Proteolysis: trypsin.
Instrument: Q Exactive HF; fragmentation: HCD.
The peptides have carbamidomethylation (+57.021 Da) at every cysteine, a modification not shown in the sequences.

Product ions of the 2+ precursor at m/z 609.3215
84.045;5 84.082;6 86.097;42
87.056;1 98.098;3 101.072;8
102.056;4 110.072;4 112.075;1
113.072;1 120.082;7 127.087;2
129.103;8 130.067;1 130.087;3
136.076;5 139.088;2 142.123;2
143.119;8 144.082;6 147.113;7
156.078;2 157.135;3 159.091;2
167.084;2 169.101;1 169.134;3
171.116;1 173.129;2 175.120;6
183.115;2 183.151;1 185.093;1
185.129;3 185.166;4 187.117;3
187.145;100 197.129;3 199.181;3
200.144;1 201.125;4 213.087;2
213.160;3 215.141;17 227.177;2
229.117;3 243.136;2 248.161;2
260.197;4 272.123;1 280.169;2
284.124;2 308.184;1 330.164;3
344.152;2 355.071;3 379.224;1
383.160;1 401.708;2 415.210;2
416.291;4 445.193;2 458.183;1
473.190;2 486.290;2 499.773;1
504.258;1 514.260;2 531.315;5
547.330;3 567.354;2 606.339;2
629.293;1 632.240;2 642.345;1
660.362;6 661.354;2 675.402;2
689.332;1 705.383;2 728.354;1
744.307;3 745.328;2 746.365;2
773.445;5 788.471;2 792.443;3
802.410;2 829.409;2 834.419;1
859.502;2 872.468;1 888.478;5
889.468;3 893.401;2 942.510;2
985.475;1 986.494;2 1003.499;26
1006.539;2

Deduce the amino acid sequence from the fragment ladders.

With m/z 609.3215 and charge 2+, the precursor has a neutral mass of 1216.628 Da.

Stepping through the y ions from the C-terminus, beginning from water plus a proton (19.018):
y1 147.113: +128.095 = K
y2 260.197: +113.084 = L/I
y? 416.291: +156.094 = a gap that could be R, or G + V
y? 531.315: +115.024 = D
y? 660.362: +129.047 = E
y? 773.445: +113.083 = L/I
y? 888.478: +115.033 = D
y? 1003.499: +115.021 = D
Step from the final y ion to the whole peptide (MH+): 214.14 = a gap that could be L/I + T

Here is the b series, read from the N-terminus and starting from a proton (1.007):
b2 215.141: +214.134 = a gap that could be L/I + T
b3 330.164: +115.023 = D
b4 445.193: +115.029 = D

Reading, N- to C-terminus: [214.134 Da]DDLED[156.094 Da]LK (unresolved stretches are given as masses). Read L as L or I.

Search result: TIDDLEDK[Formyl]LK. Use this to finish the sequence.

214.134 Da is TI, whose residues add up to 214.132.
156.094 Da is K[Formyl], whose residues add up to 156.090.
Calculated mass 1216.619 Da; observed 1216.628 Da.

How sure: probable, 90%
Explained peaks: 84.045 [imm(E-H2O)], 84.082 [imm(K-NH3)], 86.097 [imm(L/I)], 102.056 [imm(E)], 129.103 [y1-H2O+], 130.087 [y1-NH3+], 147.113 [y1+], 187.145 [a2+], 197.129 [b2-H2O+], 201.125 [internal-ID-CO], 215.141 [b2+], 229.117 [internal-ID], 243.136 [internal-LE], 260.197 [y2+], 272.123 [internal-DK[Formyl]], 330.164 [b3+], 416.291 [y3+], 445.193 [b4+], 473.190 [internal-DDLE], 531.315 [y4+], 642.345 [y5-H2O+], 660.362 [y5+], 773.445 [y6+], 888.478 [y7+], 985.475 [y8-H2O+], 1003.499 [y8+]